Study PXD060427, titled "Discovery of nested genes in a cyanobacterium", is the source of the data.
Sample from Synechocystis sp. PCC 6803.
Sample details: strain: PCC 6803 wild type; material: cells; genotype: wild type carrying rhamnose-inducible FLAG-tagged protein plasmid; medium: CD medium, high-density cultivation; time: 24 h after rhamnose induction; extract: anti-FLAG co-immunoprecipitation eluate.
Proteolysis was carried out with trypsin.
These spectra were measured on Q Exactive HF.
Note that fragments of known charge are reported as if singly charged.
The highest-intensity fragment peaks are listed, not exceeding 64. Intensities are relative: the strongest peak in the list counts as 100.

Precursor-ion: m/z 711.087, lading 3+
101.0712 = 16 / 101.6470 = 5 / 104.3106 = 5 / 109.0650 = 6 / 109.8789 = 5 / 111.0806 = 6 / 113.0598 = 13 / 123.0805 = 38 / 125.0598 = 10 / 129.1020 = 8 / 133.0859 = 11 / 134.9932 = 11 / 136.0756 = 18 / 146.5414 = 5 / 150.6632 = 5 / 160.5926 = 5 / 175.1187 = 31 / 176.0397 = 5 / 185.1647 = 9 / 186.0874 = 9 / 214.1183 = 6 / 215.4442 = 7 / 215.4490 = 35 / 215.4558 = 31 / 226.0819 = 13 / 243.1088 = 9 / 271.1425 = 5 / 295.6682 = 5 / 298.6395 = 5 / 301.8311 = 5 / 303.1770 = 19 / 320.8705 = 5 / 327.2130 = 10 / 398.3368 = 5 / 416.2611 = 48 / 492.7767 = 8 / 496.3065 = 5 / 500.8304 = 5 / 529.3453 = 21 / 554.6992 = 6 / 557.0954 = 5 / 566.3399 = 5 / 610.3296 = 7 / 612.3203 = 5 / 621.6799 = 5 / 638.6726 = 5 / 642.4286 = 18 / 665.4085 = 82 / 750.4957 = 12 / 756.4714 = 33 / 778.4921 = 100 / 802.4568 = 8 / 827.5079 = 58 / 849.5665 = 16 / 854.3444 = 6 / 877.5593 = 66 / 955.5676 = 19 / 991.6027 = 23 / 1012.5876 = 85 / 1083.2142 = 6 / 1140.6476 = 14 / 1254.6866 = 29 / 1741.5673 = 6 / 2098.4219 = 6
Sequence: LGRPAAVLVNQGQANLILQR
Assignment confidence: firm
Close rivals: n/a
Calculated mass: 2130.2386 Da; Intensity explained: 67%; Bond coverage: 15 of 19; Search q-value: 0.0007; Species: Synechocystis sp.; Observed mass: 2130.239 Da; Stretches of unproven order: L1-R3, P4-A6
Fragment ions: {"101.07": "immonium Q", "175.12": "y1", "186.09": "int. QG", "214.12": "int. VN", "243.11": "int. NQ", "303.18": "y2", "327.21": "b3", "416.26": "y3", "496.31": "b10^2", "529.35": "y4", "566.34": "b6", "642.43": "y5", "665.41": "b7", "750.50": "a8", "756.47": "y6", "778.49": "b8", "827.51": "y7", "849.57": "a9", "877.56": "b9", "955.57": "y8", "991.60": "b10", "1012.59": "y9", "1140.65": "y10", "1254.69": "y11"}